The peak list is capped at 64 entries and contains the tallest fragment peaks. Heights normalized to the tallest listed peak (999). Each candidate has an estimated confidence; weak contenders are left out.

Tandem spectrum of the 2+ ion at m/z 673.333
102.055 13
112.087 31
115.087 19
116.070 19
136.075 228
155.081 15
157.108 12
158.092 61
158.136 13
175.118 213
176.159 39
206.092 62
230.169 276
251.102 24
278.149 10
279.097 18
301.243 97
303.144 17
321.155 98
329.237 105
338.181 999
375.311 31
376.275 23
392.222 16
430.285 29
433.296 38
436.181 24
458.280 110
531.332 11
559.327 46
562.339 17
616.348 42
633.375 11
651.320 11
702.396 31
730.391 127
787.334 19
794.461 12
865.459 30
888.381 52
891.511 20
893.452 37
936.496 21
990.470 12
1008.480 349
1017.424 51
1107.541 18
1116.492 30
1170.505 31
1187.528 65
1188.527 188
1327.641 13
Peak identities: 175.118 y1 +R, 338.181 y2 +Y, 787.334 y6, 888.381 y7 +T, 1017.424 y8 +E, 329.237 b1 +[TMT6plex]-V, 458.280 b2 +E, 559.327 b3 +T, 616.348 b4 +G, 730.391 b5 +N, 893.452 b6 +Y, 1008.480 b7 +D, 157.108 y1-H2O, 158.092 y1-NH3, 321.155 y2-NH3, 436.181 y3-NH3, 990.470 b7-H2O, 301.243 a1, 430.285 a2, 531.332 a3, 702.396 a5, 865.459 a6, 251.102 int. YD-CO, 279.097 int. YD, 102.055 imm E, 112.087 imm R-NH3, 136.075 imm Y, 230.169 tag ion
Match: [TMT6plex]-VETGNYDYR
Match confidence: 99%
PTMs: a TMT 6/10/11-plex tag on the N-terminus
Intensity explained: 81%
Cleavages seen: 8 of 8
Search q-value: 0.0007
From protein: PRKCA-binding protein (NEMVEDRAFT_v1g235323, A7SDZ2)
Protein's organism: Nematostella vectensis
Measured neutral mass: 1344.651 Da
Residues the ladder does not order: none

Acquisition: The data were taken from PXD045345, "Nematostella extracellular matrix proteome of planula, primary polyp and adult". Sample from Nematostella vectensis. Conditions of this sample: material: decellularized mesoglea (extracellular matrix). The proteins underwent trypsin digestion. Acquisition was done on Q Exactive.